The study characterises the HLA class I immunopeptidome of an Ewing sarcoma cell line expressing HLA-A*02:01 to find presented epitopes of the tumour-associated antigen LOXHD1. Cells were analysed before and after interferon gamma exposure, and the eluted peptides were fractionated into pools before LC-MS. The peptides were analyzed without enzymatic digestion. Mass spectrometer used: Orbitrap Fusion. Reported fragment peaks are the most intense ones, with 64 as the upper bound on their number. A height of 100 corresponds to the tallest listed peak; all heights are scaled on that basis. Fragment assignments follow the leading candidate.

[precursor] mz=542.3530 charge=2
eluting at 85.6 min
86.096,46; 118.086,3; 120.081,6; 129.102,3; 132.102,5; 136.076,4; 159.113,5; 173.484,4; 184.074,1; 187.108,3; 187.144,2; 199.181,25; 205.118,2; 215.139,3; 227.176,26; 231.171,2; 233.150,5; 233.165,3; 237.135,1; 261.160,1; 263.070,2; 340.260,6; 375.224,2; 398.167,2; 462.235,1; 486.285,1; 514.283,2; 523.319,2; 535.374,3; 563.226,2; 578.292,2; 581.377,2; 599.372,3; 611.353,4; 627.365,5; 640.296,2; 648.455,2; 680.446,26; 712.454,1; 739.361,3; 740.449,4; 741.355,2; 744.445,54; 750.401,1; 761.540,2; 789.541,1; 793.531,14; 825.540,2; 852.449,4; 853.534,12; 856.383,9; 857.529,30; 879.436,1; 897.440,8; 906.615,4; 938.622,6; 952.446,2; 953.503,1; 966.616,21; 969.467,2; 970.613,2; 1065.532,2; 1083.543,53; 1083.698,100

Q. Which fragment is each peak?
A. {"86.096": "L/I immonium", "118.086": "y1", "199.181": "a2", "227.176": "b2", "231.171": "y2", "340.260": "b3", "514.283": "int. IPRM[Oxidation]", "627.365": "int. PRM[Oxidation]LL", "680.446": "y6-64", "712.454": "a6", "740.449": "b6", "744.445": "y6", "789.541": "b7-64", "793.531": "y7-64", "825.540": "a7", "853.534": "b7", "857.529": "y7", "906.615": "y8-64", "938.622": "a8", "966.616": "b8", "970.613": "y8", "1083.698": "precursor"}

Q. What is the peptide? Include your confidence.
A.
* ILIPRM[Oxidation]LLV, 99%

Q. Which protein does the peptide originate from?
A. Discoidin domain-containing receptor 2 (DDR2, Q16832), residues 2 to 10.